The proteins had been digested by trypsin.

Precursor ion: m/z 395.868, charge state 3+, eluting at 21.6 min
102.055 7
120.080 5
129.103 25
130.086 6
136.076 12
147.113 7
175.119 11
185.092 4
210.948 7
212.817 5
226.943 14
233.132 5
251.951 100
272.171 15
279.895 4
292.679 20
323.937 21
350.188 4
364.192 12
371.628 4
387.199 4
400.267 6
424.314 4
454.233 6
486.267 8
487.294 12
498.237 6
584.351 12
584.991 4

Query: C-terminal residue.
Arginine (R)

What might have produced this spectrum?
{"M[Oxidation]IEPDPSKPR": 0.99}

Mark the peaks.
{"y1": 175.119, "y2": 272.171, "y3": 400.267, "y4": 487.294, "y5": 584.351, "y5++": 292.679, "y6++": 350.188, "y8-H2O++": 454.233, "a2": 233.132, "imm(E)": 102.055}